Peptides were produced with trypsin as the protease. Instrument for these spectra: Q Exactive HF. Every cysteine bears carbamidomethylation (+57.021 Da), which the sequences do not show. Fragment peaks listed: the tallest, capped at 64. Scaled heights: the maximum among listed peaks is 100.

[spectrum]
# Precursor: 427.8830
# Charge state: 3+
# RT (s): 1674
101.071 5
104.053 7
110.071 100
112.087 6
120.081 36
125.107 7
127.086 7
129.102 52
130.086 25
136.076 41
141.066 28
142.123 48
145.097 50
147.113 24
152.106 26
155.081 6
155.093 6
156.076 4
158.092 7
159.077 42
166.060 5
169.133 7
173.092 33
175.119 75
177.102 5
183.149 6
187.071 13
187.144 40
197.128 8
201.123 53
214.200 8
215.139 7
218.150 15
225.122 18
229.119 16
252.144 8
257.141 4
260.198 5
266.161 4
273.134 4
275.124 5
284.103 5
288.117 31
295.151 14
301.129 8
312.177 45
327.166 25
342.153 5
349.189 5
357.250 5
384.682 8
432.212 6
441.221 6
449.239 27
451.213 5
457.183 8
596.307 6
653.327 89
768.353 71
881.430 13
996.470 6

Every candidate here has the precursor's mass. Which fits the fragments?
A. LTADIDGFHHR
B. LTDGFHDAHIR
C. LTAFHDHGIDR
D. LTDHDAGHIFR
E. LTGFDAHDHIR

Candidate A. Matched b and y ions by option: 13 for A, 2 for B, 3 for C, 2 for D and 3 for E.

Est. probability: 99%
Ion assignments:
110.071: imm H
653.327: y5
175.119: y1
768.353: y6
201.123: DI-CO internal
145.097: TA-CO internal
312.177: y2
159.077: AD-CO internal
187.144: a2
120.081: imm F
173.092: TA internal
288.117: TAD internal
449.239: y3
327.166: y5 2+
225.122: y3 2+
229.119: DI internal
295.151: y2-NH3
881.430: y7
187.071: AD internal
384.682: y6 2+
197.128: b2-H2O
457.183: DGFH internal
158.092: y1-NH3
215.139: b2
596.307: y4
112.087: imm R-NH3
996.470: y8
441.221: y7 2+
432.212: y3-NH3
155.081: TA-H2O internal
275.124: HH internal
342.153: GFH internal